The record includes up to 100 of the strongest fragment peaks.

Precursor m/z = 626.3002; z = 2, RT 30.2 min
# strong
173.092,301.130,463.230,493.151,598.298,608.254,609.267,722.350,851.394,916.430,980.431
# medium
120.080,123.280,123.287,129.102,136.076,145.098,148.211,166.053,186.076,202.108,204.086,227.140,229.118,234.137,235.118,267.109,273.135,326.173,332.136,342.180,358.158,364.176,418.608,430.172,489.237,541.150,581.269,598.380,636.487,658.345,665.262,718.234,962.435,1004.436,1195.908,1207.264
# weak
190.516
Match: TAVEEIGRTEM(ox)
Conf.: very strong
Modifications: oxidation on M11; Elemental formula: C50H86N14O21S; Calculated mass: 1250.5813 Da; Share of listed intensity explained: 31%; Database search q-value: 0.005; Neutral mass: 1250.586 Da
Identified fragments:
| m/z | ion |
|---|---|
| 166.05 | y1 |
| 609.27 | y5 |
| 722.35 | y6 |
| 851.39 | y7 |
| 980.43 | y8 |
| 173.09 | b2 |
| 962.44 | y8-18 |
| 145.10 | a2 |
| 358.16 | int(VEE) |

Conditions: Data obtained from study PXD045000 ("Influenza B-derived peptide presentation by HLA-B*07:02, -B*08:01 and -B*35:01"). Species sampled: Homo sapiens. Sample details: strain: C1R.B*35:01; material: B-lymphoblastoid cells; genotype: transfected with HLA-B*35:01; treatment: uninfected; extract: HLA class I peptides immunopurified with W6/32 antibody; fraction: pool 4. No protease was used to prepare these peptides. Analysis was carried out on Q Exactive.